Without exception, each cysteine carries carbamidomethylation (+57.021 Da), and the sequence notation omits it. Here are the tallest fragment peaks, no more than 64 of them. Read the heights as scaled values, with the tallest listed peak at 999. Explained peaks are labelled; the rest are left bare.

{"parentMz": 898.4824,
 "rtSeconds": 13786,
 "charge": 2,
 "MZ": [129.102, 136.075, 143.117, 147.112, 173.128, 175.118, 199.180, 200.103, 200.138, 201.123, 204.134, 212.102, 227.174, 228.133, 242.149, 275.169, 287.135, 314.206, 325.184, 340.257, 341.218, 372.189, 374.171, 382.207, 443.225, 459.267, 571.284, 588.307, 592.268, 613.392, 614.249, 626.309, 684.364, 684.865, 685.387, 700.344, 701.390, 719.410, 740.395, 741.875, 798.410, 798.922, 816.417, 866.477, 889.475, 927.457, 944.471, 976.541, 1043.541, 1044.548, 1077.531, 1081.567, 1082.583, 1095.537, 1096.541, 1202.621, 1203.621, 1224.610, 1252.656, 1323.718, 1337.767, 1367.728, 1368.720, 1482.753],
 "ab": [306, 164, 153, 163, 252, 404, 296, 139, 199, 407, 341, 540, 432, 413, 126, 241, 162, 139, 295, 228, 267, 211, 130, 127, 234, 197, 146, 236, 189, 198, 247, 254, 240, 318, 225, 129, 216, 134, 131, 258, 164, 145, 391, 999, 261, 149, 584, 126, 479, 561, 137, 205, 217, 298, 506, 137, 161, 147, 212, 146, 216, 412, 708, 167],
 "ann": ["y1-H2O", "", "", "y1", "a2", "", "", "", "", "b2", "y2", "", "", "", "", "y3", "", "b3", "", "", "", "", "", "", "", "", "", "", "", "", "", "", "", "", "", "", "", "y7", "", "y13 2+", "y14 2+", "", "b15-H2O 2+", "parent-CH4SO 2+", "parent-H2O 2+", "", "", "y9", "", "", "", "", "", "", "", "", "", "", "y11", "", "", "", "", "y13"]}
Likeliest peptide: SLITEFEKELAM[+15.9949]IAGK
Confidence: strong, 90%
Formula: C80H134N18O26S
Theoretical neutral mass: 1794.9437 Da
Error: +3.6 ppm
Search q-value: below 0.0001
Observed mass: 1794.950 Da
Order taken from the database: S1-L2, T4-E5, F6-E7, K8-E9, L10-I13

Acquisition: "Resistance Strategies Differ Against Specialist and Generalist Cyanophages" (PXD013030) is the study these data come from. Sample conditions: organism: Synechococcus; treatment: cyanophage infection. The protein sample was treated with trypsin for digestion. Fragmentation: HCD; instrument: Q Exactive.